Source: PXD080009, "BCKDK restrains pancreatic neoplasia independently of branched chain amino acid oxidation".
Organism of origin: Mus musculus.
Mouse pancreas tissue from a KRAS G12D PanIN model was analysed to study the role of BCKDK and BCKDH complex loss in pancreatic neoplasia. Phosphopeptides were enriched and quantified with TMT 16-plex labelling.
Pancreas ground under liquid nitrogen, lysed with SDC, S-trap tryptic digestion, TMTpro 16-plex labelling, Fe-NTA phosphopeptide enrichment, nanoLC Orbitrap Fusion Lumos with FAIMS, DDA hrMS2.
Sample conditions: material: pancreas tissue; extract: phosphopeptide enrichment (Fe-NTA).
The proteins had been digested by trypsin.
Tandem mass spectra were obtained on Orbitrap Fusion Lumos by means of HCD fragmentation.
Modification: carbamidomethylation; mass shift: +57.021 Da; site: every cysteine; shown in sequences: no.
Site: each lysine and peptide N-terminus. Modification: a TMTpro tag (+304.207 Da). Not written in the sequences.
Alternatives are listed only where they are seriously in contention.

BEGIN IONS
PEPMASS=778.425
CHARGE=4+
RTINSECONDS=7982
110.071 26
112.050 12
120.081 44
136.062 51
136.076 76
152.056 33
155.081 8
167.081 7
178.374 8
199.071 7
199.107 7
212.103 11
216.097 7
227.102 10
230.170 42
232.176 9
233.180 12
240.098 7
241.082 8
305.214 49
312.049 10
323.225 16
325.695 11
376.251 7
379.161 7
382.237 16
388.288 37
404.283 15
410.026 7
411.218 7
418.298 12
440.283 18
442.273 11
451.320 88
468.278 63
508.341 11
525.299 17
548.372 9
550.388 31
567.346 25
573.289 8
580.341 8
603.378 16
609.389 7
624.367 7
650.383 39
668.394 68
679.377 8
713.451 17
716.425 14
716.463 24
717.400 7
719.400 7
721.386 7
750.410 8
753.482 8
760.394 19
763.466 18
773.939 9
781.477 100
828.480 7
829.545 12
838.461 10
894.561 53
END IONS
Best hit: YVTLIYTNYEN(+0.98)GKNDYVK
Probability correct: 0.98
Mods: deamidation on N11 | Formula: C125[13C]21H223N25[15N]6O42 | Calculated mass: 3109.6794 Da | Bonds covered: 12 of 17 | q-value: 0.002 | Source protein: Glutathione S-transferase P 1 (Gstp1, P19157) | Position in protein: 104-121 | Protein's organism: Mus musculus | Neutral mass: 3109.671 Da
Interpreted peaks: 136.076 = immonium Y, 216.097 = TN internal, 305.214 = tag ion, 379.161 = YTN internal, 440.283 = a1, 451.320 = y1, 468.278 = b1, 550.388 = y2, 567.346 = b2, 650.383 = b3-H2O, 668.394 = b3, 713.451 = y3, 716.425 = y7++, 719.400 = N(+0.98)GKN internal, 753.482 = a4, 763.466 = b4-H2O, 773.939 = y8++, 781.477 = b4, 828.480 = y4, 838.461 = y9++, 894.561 = b5